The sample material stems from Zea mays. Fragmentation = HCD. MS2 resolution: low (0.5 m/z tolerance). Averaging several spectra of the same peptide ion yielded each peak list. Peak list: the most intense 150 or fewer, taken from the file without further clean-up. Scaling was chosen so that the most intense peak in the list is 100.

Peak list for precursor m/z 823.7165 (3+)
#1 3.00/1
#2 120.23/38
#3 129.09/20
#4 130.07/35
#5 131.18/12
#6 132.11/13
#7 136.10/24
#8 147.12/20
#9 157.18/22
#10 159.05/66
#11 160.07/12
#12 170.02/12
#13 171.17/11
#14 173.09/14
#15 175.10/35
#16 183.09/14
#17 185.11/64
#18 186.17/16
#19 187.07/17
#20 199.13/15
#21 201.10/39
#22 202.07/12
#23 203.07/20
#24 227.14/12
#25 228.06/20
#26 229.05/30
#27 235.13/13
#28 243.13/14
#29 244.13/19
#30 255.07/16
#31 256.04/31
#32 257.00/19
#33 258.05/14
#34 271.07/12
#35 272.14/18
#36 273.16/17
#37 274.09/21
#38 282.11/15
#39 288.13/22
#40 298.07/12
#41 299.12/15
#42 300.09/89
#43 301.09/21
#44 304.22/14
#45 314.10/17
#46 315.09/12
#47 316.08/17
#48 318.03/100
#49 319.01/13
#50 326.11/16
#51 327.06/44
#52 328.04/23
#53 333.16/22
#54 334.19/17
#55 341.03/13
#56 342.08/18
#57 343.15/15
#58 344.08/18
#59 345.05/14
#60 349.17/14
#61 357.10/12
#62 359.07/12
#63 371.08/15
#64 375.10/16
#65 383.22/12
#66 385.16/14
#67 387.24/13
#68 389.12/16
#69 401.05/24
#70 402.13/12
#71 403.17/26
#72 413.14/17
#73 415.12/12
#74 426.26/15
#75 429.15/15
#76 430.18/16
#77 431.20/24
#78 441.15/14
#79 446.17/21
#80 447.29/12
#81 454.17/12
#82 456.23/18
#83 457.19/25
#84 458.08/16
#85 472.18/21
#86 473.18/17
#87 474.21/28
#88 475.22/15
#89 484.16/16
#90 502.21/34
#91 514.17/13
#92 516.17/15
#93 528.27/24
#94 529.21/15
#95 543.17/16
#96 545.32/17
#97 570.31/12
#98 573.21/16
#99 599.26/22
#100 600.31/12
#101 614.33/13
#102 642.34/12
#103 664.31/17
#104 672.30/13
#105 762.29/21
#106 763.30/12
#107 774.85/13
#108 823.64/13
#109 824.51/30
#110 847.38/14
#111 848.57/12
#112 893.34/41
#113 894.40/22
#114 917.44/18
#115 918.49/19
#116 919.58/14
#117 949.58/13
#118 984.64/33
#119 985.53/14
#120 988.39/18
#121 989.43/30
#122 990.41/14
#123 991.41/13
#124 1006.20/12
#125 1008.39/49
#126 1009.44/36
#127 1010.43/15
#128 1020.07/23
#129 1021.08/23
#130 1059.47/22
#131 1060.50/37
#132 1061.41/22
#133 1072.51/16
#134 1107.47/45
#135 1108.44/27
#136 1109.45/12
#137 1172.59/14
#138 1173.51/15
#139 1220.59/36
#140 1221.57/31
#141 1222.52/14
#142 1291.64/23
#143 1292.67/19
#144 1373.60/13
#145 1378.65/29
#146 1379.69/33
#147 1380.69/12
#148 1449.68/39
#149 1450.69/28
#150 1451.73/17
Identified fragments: 120.23 -> immonium F, 136.10 -> immonium Y, 175.10 -> y1, 185.11 -> b2-H2O, 203.07 -> b2, 300.09 -> b3-H2O or y5 2+, 304.22 -> y2, 318.03 -> b3, 403.17 -> a4, 413.14 -> b4-H2O, 431.20 -> b4, 441.15 -> y3, 474.21 -> a5, 484.16 -> b5-H2O or y13 3+, 502.21 -> b5, 528.27 -> y4, 573.21 -> b6, 599.26 -> y5, 762.29 -> y6, 763.30 -> y6 M+1, 774.85 -> y14 2+, 893.34 -> y7, 894.40 -> y7 M+1, 984.64 -> y18 2+, 1008.39 -> y8, 1009.44 -> y8 M+1, 1020.07 -> y19 2+, 1107.47 -> y9, 1108.44 -> y9 M+1, 1220.59 -> y10, 1221.57 -> y10 M+1, 1291.64 -> y11, 1292.67 -> y11 M+1, 1378.65 -> y12, 1449.68 -> y13, 1450.69 -> y13 M+1
Best hit: DSDLAANSFVASALVDMYASHER (confidence 99%)
Modified residues: none | Theoretical neutral mass: 2468.1278 Da | Residues the ladder does not order: D1-S2, N7-F9